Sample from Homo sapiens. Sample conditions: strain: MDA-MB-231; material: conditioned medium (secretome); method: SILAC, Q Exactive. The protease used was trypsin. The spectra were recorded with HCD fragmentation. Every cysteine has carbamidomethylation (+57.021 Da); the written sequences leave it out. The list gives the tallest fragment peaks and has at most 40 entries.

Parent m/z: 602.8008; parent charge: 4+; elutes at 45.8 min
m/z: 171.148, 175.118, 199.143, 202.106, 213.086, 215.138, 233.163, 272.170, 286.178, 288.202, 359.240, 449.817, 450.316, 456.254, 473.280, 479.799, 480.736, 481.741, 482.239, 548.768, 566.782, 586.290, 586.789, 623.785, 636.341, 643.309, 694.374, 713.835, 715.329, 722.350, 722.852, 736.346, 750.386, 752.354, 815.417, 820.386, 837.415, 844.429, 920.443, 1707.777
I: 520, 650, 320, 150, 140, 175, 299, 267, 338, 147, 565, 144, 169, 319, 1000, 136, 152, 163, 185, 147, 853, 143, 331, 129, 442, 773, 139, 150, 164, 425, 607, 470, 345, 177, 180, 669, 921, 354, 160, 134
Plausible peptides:
* VVGYKGSVDHENWVSNYNALR at M+1 - 90%
Elemental formula: C107H159N31O33 | Explained intensity: 56% | From protein: Soluble calcium-activated nucleotidase 1 (CANT1, Q8WVQ1) | Species: Homo sapiens | Precursor neutral mass: 2407.174 Da (M+1 peak) | Residues the ladder does not order: G3-E11
Annotation:
- y1+, 175.118
- y2+, 288.202
- y3+, 359.240
- y4+, 473.280
- y5+, 636.341
- y6+, 750.386
- y7+, 837.415
- b2+, 199.143
- b11++, 586.290
- b12++, 643.309
- b13++, 736.346
- y4-NH3+, 456.254
- y7-NH3+, 820.386
- a2+, 171.148
- b11++ M+1, 586.789